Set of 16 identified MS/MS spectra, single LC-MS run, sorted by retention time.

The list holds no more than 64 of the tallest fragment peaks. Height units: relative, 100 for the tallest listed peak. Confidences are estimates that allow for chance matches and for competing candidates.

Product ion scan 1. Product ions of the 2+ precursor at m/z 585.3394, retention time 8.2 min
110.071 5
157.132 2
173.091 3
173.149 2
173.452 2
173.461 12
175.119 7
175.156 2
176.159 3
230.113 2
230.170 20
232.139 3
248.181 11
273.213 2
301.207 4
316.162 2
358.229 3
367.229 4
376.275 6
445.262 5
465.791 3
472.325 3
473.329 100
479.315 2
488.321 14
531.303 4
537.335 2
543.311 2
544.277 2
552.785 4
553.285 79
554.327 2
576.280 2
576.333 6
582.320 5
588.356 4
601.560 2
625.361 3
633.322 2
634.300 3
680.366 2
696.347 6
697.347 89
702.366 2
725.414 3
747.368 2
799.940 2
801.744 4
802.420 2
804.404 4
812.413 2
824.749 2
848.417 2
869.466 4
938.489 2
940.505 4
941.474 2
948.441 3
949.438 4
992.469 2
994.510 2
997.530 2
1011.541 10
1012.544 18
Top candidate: [TMT6plex]-AGSHDPK[TMT6plex] (very high)
Marked peaks:
immonium H	110.071
whole tag	230.170
a1	273.213
b1	301.207
b2	358.229
y1	376.275
b3	445.262
y2	473.329
a4	554.327
precursor-H2O^2+	576.333
b4	582.320
y3	588.356
b5	697.347
y4	725.414
y6	869.466

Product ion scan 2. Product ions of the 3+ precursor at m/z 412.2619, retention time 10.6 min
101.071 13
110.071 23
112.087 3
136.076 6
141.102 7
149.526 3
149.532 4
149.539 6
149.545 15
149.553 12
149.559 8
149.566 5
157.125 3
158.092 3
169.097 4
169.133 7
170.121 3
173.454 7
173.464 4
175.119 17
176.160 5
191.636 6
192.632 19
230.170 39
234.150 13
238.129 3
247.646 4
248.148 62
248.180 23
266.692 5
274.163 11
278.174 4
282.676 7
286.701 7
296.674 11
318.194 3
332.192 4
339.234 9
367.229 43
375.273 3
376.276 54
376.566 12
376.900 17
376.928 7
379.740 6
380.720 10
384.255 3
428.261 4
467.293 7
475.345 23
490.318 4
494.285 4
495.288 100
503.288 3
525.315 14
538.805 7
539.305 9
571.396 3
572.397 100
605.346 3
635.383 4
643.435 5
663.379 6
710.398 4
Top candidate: [TMT6plex]-HQPAPVK[TMT6plex] (very high)
Marked peaks:
immonium Q	101.071
immonium H	110.071
int. PA-CO	141.102
int. PA	169.097
whole tag	230.170
b2^2+	248.148
y3^2+	286.701
b3^2+	296.674
b4^2+	332.192
a1	339.234
b1	367.229
y1	376.276
b5^2+	380.720
a2	467.293
y2	475.345
b2	495.288
y3	572.397
a4	635.383
y4	643.435
b4	663.379

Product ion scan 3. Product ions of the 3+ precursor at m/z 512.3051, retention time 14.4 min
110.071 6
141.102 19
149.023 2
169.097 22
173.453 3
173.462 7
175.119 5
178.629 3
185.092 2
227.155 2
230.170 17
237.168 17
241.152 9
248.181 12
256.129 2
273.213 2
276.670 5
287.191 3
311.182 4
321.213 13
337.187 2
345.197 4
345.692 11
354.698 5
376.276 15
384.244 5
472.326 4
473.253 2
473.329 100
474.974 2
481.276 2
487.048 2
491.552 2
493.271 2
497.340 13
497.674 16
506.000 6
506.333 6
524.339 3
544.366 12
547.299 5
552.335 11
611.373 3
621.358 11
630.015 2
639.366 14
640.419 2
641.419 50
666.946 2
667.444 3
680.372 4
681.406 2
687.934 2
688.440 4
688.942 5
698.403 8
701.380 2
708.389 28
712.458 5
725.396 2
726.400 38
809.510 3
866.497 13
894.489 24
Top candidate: [TMT6plex]-GPPASSPAPAPK[TMT6plex] (very high)
Marked peaks:
int. PA-CO	141.102
int. PA	169.097
int. SP	185.092
whole tag	230.170
y2^2+	237.168
int. PAS	256.129
b1	287.191
y4^2+	321.213
int. PAPA	337.187
y1	376.276
b2	384.244
y2	473.329
a4	524.339
y3	544.366
b4	552.335
a5	611.373
b5-H2O	621.358
b5	639.366
y4	641.419
a6	698.403
b6-H2O	708.389
y5	712.458
b6	726.400
y6	809.510
a8	866.497
b8	894.489

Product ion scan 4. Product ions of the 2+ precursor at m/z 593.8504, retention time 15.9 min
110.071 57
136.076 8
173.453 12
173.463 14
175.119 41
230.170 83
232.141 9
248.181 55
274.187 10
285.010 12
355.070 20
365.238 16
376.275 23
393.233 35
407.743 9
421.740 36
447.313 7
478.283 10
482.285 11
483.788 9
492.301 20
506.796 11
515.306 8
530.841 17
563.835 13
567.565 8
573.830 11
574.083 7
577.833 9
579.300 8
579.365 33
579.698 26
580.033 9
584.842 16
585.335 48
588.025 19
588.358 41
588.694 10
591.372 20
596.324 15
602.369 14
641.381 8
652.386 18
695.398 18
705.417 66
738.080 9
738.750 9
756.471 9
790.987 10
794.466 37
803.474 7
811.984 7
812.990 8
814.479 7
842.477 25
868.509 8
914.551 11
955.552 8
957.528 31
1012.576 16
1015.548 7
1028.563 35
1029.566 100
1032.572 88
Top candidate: [TMT6plex]-YVVNHLGR (very high)
Marked peaks:
immonium H	110.071
immonium Y	136.076
y1	175.119
whole tag	230.170
y2	232.141
a1	365.238
b1	393.233
b5^2+	421.740
b6^2+	478.283
y4	482.285
b2	492.301
b7^2+	506.796
y5-NH3	579.300
precursor-H2O^2+	584.842
precursor-NH3^2+	585.335
b3	591.372
y5	596.324
y6	695.398
b4	705.417
y7	794.466
a5	814.479
b5	842.477
b6	955.552
b7	1012.576

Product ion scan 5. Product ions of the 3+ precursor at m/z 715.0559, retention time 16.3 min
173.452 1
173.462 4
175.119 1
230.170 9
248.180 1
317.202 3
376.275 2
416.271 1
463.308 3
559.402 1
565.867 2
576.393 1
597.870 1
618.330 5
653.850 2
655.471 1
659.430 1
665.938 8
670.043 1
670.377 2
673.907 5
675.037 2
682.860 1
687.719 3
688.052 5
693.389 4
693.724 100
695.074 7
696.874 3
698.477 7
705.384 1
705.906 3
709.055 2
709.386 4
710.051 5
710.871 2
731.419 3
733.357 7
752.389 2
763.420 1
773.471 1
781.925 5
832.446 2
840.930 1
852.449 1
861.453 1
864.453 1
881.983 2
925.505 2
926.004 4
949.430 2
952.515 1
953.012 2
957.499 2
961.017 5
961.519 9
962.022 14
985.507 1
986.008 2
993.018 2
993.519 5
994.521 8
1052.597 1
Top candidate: [TMT6plex]-SVSDDSEK[TMT6plex]NM[Oxidation]ISK[TMT6plex] (high)
Marked peaks:
whole tag	230.170
b1	317.202
y1	376.275
b2	416.271
y2	463.308
y6-CH4SO^2+	565.867
y3	576.393
y6^2+	597.870
b4	618.330
b8^2+	653.850
y4-CH4SO	659.430
y8-CH4SO^2+	673.907
precursor-CH4SO^3+	693.724
y8^2+	705.906
precursor-H2O^3+	709.055
precursor-NH3^3+	709.386
b9^2+	710.871
y9-CH4SO^2+	731.419
b5	733.357
y9^2+	763.420
y5-CH4SO	773.471
y11-CH4SO^2+	832.446
b11^2+	840.930
y11^2+	864.453
b7	949.430

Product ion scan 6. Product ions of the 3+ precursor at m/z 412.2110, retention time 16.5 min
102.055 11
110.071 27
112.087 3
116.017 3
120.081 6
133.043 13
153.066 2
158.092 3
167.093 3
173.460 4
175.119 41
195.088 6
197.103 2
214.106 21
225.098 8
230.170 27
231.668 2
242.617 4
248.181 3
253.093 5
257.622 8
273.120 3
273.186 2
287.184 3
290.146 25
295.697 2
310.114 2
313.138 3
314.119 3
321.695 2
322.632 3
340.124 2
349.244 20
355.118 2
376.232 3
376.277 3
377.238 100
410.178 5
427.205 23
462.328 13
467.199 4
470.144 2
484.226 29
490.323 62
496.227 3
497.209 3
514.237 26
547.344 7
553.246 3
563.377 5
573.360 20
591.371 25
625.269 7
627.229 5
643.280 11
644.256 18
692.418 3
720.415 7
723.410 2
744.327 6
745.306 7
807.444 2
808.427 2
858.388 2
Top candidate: [TMT6plex]-FLTC[Carbamidomethyl]GHDR (very high)
Marked peaks:
immonium H	110.071
immonium R-NH3	112.087
immonium F	120.081
immonium C(cam)	133.043
y1-NH3	158.092
int. GH-CO	167.093
y1	175.119
int. GH	195.088
y3^2+	214.106
int. HD-CO	225.098
whole tag	230.170
y4^2+	242.617
int. HD	253.093
y2-NH3	273.120
y2	290.146
int. GHD	310.114
y5-NH3^2+	314.119
y5^2+	322.632
a1	349.244
int. C[Carbamidomethyl]GH	355.118
b1	377.238
y3-NH3	410.178
y3	427.205
a2	462.328
y4-NH3	467.199
int. C[Carbamidomethyl]GHD	470.144
y4	484.226
b2	490.323
a3	563.377
b3-H2O	573.360
b3	591.371
y5-NH3	627.229
y5	644.256
y6	745.306
b5	808.427
y7	858.388
Probably mixed in: [TMT6plex]-FLTESHDR [z=3] - y4 514.237, y5 643.280, b4 720.415, y6 744.327, b5 807.444

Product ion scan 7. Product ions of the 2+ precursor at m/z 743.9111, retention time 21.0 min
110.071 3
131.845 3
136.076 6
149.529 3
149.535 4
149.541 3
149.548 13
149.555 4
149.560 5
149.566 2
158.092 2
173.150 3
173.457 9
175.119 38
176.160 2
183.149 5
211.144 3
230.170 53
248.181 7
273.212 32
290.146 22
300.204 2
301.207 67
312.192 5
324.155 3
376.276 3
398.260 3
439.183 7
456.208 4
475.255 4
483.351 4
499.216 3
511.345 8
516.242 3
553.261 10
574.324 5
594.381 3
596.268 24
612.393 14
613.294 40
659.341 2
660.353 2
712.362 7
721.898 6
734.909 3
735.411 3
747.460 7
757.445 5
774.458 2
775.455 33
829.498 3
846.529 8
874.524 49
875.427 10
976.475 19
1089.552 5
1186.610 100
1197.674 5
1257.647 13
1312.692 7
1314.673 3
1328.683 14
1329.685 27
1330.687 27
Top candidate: [TMT6plex]-APITYVPPEDR (very high)
Marked peaks:
immonium Y	136.076
y1-NH3	158.092
y1	175.119
int. PI-CO	183.149
int. PI	211.144
whole tag	230.170
a1	273.212
y2	290.146
b1	301.207
int. PIT	312.192
int. PPE	324.155
b2	398.260
int. PPED	439.183
int. PITY	475.255
a3	483.351
y4-NH3	499.216
b3	511.345
y4	516.242
int. PITYV	574.324
b4-H2O	594.381
y5-NH3	596.268
b4	612.393
y5	613.294
y6	712.362
precursor-H2O^2+	734.909
precursor-H2O^2+ isotope	735.411
a5	747.460
b5-H2O	757.445
b5	775.455
a6	846.529
b6	874.524
y7	875.427
y8	976.475
y9	1089.552
y10	1186.610
b9	1197.674
b10	1312.692

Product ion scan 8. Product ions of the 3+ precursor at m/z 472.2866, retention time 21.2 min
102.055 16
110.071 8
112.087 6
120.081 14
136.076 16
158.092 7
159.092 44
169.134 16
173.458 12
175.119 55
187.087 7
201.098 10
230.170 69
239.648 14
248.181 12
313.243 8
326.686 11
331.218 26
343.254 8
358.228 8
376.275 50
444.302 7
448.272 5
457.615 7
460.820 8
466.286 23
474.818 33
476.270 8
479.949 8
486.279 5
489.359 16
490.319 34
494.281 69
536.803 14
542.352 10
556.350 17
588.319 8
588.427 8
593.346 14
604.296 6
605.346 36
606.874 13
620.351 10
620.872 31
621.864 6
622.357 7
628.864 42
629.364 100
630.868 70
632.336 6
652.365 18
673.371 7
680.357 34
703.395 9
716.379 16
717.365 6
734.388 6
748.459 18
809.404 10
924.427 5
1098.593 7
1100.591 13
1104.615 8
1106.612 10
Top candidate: [TMT6plex]-LTFK[TMT6plex]YER (very high)
Marked peaks:
immonium E	102.055
immonium R-NH3	112.087
immonium F	120.081
immonium Y	136.076
y1-NH3	158.092
y1	175.119
whole tag	230.170
b1	343.254
b2	444.302
precursor-H2O^3+	466.286
b4^2+	474.818
y5^2+	486.279
y6^2+	536.803
b5^2+	556.350
b6^2+	620.872
Probably mixed in: [TMT6plex]-TYWEDNK[TMT6plex] [z=3] - y1 376.275, y2 490.319, b2 494.281, y3 605.346, b3 680.357, y4 734.388, b4 809.404, b5 924.427

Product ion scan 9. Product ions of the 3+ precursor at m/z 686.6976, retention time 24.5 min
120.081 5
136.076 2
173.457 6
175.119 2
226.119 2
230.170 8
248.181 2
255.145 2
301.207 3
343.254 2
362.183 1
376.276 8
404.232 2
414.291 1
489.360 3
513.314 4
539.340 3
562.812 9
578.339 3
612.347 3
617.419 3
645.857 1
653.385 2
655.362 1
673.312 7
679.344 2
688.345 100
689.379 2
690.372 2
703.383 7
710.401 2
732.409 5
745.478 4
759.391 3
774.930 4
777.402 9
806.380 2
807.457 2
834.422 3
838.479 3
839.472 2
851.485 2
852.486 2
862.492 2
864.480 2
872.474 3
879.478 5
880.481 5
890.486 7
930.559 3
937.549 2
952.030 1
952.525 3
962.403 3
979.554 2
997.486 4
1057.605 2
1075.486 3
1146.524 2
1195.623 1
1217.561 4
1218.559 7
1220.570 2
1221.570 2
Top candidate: [TMT6plex]-LTGSSGFVTDGPGNYK[TMT6plex] (high)
Marked peaks:
immonium F	120.081
immonium Y	136.076
whole tag	230.170
b1	343.254
y1	376.276
y5^2+	404.232
y2	539.340
y3	653.385
y4	710.401
b6	732.409
y5	807.457
a7	851.485
y6	864.480
b7	879.478
b7 isotope	880.481

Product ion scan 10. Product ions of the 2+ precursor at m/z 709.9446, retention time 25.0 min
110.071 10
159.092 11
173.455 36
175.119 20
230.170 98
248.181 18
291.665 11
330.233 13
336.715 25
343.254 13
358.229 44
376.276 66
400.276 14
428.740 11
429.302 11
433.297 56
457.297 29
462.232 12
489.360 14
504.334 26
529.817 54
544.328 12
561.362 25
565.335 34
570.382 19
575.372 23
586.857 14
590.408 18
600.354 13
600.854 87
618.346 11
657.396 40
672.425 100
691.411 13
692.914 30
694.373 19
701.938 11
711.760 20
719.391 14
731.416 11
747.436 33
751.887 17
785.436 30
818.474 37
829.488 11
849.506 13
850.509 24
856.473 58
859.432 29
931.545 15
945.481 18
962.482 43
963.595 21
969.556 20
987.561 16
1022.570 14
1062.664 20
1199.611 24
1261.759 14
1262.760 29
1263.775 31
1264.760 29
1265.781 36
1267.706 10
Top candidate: [TMT6plex]-QVIC[Carbamidomethyl]VTLK[TMT6plex] (high)
Marked peaks:
whole tag	230.170
a1	330.233
b1	358.229
y1	376.276
a2	429.302
b2	457.297
y2	489.360
b3	570.382
y3	590.408
b5	829.488
y5	849.506

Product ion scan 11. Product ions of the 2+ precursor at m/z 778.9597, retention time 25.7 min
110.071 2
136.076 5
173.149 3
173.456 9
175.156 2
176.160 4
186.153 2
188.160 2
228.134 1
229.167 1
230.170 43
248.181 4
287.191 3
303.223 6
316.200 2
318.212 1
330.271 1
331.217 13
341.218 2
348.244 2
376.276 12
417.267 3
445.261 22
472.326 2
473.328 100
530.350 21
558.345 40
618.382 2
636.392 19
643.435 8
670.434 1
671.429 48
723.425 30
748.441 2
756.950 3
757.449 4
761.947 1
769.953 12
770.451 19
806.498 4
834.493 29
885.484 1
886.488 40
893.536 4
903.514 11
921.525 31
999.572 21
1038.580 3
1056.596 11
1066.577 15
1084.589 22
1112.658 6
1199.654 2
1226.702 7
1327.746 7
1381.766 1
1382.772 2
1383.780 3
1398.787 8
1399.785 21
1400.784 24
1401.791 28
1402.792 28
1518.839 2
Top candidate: [TMT6plex]-TNLLYSYPK[TMT6plex] (very high)
Marked peaks:
immonium Y	136.076
int. NL	228.134
whole tag	230.170
a1	303.223
b1	331.217
int. NLL	341.218
y1	376.276
a2	417.267
b2	445.261
y2	473.328
a3	530.350
b3	558.345
y3-H2O	618.382
y3	636.392
a4	643.435
b4	671.429
y4	723.425
precursor-H2O^2+	769.953
precursor-NH3^2+	770.451
a5	806.498
b5	834.493
y5	886.488
a6	893.536
b6-H2O	903.514
b6	921.525
y6	999.572
a7	1056.596
b7-H2O	1066.577
b7	1084.589
y7	1112.658
y8	1226.702

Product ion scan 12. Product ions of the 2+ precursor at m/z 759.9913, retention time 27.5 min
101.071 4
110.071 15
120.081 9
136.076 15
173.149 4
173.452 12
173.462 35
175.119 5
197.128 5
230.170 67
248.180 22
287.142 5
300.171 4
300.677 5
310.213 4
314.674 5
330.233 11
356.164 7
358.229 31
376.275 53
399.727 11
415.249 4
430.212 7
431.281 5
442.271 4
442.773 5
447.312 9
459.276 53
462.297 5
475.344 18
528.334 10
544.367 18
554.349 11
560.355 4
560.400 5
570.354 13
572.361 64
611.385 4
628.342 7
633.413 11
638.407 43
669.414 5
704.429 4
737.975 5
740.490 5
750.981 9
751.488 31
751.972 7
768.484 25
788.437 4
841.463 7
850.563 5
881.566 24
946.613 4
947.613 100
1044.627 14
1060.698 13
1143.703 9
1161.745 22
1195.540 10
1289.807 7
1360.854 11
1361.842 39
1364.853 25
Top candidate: [TMT6plex]-QTLPVIYVK[TMT6plex] (very high)
Marked peaks:
immonium Q	101.071
immonium Y	136.076
int. PV	197.128
whole tag	230.170
int. LPV	310.213
a1	330.233
b1	358.229
y1	376.275
a2	431.281
b2	459.276
y2	475.344
a3	544.367
b3-H2O	554.349
b3	572.361
y3	638.407
b4	669.414
a5	740.490
precursor-H2O^2+	750.981
y4	751.488
b5	768.484
y5	850.563
b6	881.566
y6	947.613
b7	1044.627
y7	1060.698
b8	1143.703
y8	1161.745

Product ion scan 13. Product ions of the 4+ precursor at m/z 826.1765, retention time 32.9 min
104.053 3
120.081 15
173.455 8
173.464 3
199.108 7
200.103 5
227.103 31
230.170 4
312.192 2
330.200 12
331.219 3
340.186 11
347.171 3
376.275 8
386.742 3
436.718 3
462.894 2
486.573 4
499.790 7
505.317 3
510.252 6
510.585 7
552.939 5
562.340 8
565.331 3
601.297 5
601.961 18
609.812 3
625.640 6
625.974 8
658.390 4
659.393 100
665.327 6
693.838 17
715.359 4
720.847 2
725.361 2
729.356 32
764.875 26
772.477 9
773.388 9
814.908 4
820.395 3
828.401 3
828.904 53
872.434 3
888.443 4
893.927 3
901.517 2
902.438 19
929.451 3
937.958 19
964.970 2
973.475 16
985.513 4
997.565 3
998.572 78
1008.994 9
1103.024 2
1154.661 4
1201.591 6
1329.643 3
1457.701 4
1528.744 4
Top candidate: [TMT6plex]-TPHC[Carbamidomethyl]FLTDQGAAQFAAAMGVPEIPGEK[TMT6plex] (very high)
Marked peaks:
immonium M	104.053
immonium F	120.081
int. PE-CO	199.108
int. AQ	200.103
int. PE	227.103
whole tag	230.170
y4^2+	330.200
b1	331.219
int. PEI	340.186
int. AQF	347.171
y1	376.275
y5^2+	386.742
b5^2+	436.718
y7^2+	499.790
y2	505.317
y3	562.340
b3	565.331
b8^2+	601.297
y4	659.393
b9^2+	665.327
b10^2+	693.838
b11-NH3^2+	720.847
b4	725.361
b11^2+	729.356
b12^2+	764.875
y5	772.477
b13-NH3^2+	820.395
b13^2+	828.904
b5	872.434
b14-NH3^2+	893.927
y6	901.517
b14^2+	902.438
b15-NH3^2+	929.451
b15^2+	937.958
b16-NH3^2+	964.970
b16^2+	973.475
b6	985.513
y7	998.572
b17^2+	1008.994
b19^2+	1103.024
y9	1154.661
b8	1201.591
b9	1329.643
b11	1457.701
b12	1528.744

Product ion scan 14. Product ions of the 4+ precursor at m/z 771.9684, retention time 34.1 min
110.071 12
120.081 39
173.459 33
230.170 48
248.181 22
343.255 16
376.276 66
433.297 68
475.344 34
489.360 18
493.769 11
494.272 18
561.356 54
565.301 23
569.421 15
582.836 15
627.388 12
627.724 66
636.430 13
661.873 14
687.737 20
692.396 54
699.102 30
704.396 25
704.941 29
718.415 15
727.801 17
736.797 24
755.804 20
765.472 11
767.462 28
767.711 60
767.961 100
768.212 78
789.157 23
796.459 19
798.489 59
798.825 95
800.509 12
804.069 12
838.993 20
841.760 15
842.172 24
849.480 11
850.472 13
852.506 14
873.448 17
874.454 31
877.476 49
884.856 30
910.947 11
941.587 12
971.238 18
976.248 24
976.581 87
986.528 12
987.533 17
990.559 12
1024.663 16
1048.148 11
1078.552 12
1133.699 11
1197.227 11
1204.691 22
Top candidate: [TMT6plex]-LLLLAGVDRLDK[TMT6plex]DLTIGQMQGK[TMT6plex] (very high)
Marked peaks:
whole tag	230.170
b1	343.255
y1	376.276
y2	433.297
y3	561.356
b3	569.421
b13^3+	627.724
y14^3+	687.737
y4	692.396
b15^3+	699.102
b11^2+	704.941
b16^3+	736.797
b17^3+	755.804
precursor-H2O^4+	767.462
precursor-NH3^4+	767.711
precursor-NH3^4+ isotope	767.961
precursor-NH3^4+ 2nd isotope	768.212
b18^3+	798.489
b18^3+ isotope	798.825
y11^2+	838.993
b19^3+	842.172
y6	877.476
b20^3+	884.856
y7	990.559
b8	1024.663
b15^2+	1048.148
b18^2+	1197.227
y9	1204.691

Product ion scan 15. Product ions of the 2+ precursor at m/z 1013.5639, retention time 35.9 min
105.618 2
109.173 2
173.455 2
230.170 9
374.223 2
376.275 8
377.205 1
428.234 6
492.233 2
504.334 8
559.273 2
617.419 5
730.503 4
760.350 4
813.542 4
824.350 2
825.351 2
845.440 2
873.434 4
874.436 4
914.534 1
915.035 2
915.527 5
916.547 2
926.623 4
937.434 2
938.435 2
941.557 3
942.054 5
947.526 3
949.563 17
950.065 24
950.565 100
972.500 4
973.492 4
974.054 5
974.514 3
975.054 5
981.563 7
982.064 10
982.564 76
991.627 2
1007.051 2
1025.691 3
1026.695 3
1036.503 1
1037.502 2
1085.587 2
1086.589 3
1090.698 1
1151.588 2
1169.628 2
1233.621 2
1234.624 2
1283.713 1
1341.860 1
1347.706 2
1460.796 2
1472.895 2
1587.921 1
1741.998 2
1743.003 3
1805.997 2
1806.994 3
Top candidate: [TMT6plex]-M[Oxidation]DMSNIVLM[Oxidation]LIQK[TMT6plex] (high)
Marked peaks:
whole tag	230.170
y1	376.275
b1	377.205
b2-CH4SO	428.234
b2	492.233
y2	504.334
b3-CH4SO	559.273
y3	617.419
y4	730.503
b5-CH4SO	760.350
y5-CH4SO	813.542
b5	824.350
b5 isotope	825.351
b6-CH4SO	873.434
b6-CH4SO isotope	874.436
y6-CH4SO	926.623
b6	937.434
b7-CH4SO	972.500
precursor-CH4SO^2+	981.563
precursor-CH4SO^2+ isotope	982.064
y7-CH4SO	1025.691
y7-CH4SO isotope	1026.695
b7	1036.503
b8-CH4SO	1085.587

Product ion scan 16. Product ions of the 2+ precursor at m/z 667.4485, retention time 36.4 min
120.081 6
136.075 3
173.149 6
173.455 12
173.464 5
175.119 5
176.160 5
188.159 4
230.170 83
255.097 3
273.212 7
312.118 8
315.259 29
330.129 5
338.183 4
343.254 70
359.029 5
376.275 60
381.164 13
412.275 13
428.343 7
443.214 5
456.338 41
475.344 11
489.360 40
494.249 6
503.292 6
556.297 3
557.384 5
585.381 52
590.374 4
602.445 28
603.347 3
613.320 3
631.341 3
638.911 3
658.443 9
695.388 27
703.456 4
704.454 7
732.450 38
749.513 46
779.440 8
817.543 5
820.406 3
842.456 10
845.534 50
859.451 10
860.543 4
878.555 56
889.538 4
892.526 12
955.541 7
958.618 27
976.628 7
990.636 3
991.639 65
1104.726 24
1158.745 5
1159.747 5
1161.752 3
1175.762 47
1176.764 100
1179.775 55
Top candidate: [TMT6plex]-LIEFLLK[TMT6plex] (very high)
Marked peaks:
immonium F	120.081
whole tag	230.170
a1	315.259
b1	343.254
y1	376.275
a2	428.343
b2	456.338
y2	489.360
a3	557.384
b3	585.381
y3	602.445
precursor-H2O^2+	658.443
a4	704.454
b4	732.450
y4	749.513
a5	817.543
b5	845.534
y5-H2O	860.543
y5	878.555
b6	958.618
y6	991.639
Probably mixed in: [TMT6plex]-SQWLDVK[TMT6plex] [z=2] - y2 475.344, y3 590.374, b3 631.341, y4 703.456, b5 859.451, y5 889.538

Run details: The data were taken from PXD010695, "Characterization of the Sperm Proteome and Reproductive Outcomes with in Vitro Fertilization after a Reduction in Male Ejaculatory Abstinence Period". Sampled organism(s): Homo sapiens. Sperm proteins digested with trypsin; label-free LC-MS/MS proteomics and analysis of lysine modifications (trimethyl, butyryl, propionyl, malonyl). Proteolytic enzyme: trypsin. Fragmentation was carried out by HCD, with Orbitrap Fusion as the instrument.